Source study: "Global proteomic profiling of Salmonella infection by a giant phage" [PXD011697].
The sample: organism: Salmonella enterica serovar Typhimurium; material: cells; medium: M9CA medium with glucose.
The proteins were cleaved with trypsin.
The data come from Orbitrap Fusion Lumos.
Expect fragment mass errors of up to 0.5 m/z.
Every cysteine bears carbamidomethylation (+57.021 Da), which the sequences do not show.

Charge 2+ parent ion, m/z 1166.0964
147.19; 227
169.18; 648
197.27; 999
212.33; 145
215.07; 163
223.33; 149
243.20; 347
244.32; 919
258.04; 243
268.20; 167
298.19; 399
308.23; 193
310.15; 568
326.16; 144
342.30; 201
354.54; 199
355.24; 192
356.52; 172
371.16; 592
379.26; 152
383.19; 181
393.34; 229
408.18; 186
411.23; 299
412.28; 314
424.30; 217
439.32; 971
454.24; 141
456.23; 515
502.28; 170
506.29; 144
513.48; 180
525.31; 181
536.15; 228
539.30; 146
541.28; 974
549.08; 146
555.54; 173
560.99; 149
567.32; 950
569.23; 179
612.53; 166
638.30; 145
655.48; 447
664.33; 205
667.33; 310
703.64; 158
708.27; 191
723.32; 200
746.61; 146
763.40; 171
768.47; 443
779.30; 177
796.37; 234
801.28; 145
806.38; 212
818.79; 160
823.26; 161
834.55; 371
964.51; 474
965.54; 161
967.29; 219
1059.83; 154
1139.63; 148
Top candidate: PVLEQPVADGEMTPVINPAEPK
Probability: 0.99
Mods: none; Chemical formula: C103H167N25O34S; Theoretical neutral mass: 2330.1828 Da; Precursor mass error: -2.0 ppm; Share of listed intensity explained: 51%; Cleavages seen: 13 of 21; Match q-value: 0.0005; Observed mass: 2330.178 Da; Order taken from the database: P1-V2, D9-T13, P14-V15, P18-E20
Fragment matches: 147.19 y1; 244.32 y2; 541.28 y5; 655.48 y6; 768.47 y7; 964.51 y9; 197.27 b2; 310.15 b3; 439.32 b4; 567.32 b5; 664.33 b6; 763.40 b7; 834.55 b8; 355.24 y3-H2O; 638.30 y6-NH3; 746.61 b7-NH3; 169.18 a2; 411.23 a4; 539.30 a5; 965.54 y9 M+1